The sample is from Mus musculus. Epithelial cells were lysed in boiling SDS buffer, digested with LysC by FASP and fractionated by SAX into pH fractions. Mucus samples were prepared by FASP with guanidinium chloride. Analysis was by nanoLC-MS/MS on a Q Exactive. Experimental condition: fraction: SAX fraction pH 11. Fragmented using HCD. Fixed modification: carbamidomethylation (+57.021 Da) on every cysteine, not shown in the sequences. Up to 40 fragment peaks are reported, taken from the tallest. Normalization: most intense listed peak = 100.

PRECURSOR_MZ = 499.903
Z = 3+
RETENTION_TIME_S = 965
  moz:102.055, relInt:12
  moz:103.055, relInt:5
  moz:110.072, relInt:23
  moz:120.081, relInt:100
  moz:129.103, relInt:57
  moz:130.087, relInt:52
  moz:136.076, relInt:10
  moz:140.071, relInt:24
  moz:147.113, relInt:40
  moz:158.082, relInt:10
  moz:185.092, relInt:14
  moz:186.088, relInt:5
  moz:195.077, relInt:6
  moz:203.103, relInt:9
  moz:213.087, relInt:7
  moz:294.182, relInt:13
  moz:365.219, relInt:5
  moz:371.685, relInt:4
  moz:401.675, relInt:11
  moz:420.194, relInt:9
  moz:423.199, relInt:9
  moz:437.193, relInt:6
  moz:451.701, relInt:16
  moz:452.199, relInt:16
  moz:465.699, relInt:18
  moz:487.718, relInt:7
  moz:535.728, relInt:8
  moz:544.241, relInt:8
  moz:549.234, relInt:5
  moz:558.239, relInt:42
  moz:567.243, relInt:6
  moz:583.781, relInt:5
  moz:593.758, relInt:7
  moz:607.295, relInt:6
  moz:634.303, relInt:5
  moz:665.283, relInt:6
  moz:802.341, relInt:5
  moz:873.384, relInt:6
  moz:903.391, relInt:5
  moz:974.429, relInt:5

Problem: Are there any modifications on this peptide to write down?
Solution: None to report.

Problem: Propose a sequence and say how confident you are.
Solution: ETTHRYCANAFK - 99%

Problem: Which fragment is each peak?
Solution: a1 at 102.055 | immonium H at 110.072 | immonium F at 120.081 | y1-H2O at 129.103 | y1-NH3 at 130.087 | immonium Y at 136.076 | y1 at 147.113 | internal AN at 186.088 | a2 at 203.103 | b2-H2O at 213.087 | y2 at 294.182 | y3 at 365.219 | b7-H2O++ at 465.699 | b9-H2O++ at 558.239 | b9++ at 567.243 | y9++ at 583.781 | b10-H2O++ at 593.758 | b5-H2O at 607.295 | y10++ at 634.303